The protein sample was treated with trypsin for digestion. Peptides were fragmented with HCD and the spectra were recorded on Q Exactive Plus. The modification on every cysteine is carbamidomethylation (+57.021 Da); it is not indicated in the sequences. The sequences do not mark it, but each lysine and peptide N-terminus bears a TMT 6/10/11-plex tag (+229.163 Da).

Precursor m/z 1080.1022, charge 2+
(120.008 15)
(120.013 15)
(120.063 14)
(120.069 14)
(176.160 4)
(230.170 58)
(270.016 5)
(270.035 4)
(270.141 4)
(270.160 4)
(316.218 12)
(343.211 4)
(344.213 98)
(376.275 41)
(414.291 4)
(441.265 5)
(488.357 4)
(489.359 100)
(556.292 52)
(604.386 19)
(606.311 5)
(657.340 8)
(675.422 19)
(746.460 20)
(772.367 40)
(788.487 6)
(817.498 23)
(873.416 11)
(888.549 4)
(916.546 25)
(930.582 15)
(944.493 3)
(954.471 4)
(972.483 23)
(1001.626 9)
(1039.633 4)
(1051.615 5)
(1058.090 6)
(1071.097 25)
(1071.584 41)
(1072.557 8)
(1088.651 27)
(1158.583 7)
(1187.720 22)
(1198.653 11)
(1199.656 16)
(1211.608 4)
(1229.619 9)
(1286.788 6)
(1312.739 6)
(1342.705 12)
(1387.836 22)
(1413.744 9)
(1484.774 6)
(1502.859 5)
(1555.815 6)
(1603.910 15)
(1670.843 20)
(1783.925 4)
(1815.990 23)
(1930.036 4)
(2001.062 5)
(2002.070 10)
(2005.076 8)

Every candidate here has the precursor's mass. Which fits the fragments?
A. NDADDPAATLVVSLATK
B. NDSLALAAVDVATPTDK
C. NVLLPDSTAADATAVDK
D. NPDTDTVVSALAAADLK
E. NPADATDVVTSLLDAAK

Pick D, NPDTDTVVSALAAADLK. Matched ions (b and y): 4 for A, 5 for B, 4 for C, 30 for D and 7 for E.

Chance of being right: 99%
Annotated peaks: {"y1": 376.28, "y2": 489.36, "y3": 604.39, "y4": 675.42, "y5": 746.46, "y6": 817.50, "y7": 930.58, "y8": 1001.63, "y9": 1088.65, "y10": 1187.72, "y11": 1286.79, "y12": 1387.84, "y13": 1502.86, "y14": 1603.91, "y16": 1815.99, "b1": 344.21, "b2": 441.27, "b3": 556.29, "b4": 657.34, "b5": 772.37, "b6": 873.42, "b7": 972.48, "b9": 1158.58, "b10": 1229.62, "b11": 1342.71, "b12": 1413.74, "b13": 1484.77, "b14": 1555.82, "b15": 1670.84, "b16": 1783.93, "b7-H2O": 954.47, "b10-H2O": 1211.61, "a1": 316.22, "a7": 944.49, "p-H2O²⁺": 1071.10, "p-NH3²⁺": 1071.58, "whole tag": 230.17}